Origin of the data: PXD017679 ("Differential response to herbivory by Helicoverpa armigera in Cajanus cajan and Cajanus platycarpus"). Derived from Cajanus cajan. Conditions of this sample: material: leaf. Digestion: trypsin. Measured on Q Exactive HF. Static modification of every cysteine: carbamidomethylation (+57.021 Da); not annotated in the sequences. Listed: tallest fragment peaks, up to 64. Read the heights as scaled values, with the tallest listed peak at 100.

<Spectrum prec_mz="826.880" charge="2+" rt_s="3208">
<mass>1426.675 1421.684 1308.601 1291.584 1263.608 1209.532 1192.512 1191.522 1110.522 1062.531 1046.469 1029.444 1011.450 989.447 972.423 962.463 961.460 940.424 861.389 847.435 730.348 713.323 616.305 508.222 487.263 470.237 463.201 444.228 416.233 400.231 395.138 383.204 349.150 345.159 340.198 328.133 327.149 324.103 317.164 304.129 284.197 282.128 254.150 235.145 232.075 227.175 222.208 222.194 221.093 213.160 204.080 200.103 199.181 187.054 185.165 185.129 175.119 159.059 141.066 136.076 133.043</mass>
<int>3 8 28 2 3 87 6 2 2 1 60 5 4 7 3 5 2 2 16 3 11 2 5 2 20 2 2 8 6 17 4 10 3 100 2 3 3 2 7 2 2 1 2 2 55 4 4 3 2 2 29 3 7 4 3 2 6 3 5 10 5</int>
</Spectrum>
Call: CALVYGQMNESPGAR, 99%
PTMs: only the fixed ones; Molecular formula: C68H109N21O23S2; Precursor neutral mass: 1651.745 Da; Order not fixed by the main ion series: C1-A2, P12-A14
Assignments:
| m/z | ion |
|---|---|
| 345.159 | b3 |
| 1209.532 | y11 |
| 1046.469 | y10 |
| 232.075 | b2 |
| 204.080 | a2 |
| 1308.601 | y12 |
| 487.263 | y5 |
| 400.231 | y4 |
| 861.389 | y8 |
| 730.348 | y7 |
| 383.204 | y4-NH3 |
| 136.076 | imm(Y) |
| 1421.684 | y13 |
| 444.228 | b4 |
| 989.447 | y9 |
| 317.164 | a3 |
| 1192.512 | y11-NH3 |
| 175.119 | y1 |
| 416.233 | a4 |
| 1029.444 | y10-NH3 |
| 133.043 | a1 |
| 616.305 | y6 |
| 972.423 | y9-NH3 |
| 185.165 | internal-LV-CO |
| 327.149 | b3-H2O |
| 349.150 | internal-YGQ |
| 1191.522 | y11-H2O |
| 284.197 | internal-ALV |
| 470.237 | y5-NH3 |
| 185.129 | internal-AL |
| 713.323 | y7-NH3 |
| 221.093 | internal-YG |
| 1291.584 | y12-NH3 |
| 213.160 | internal-LV |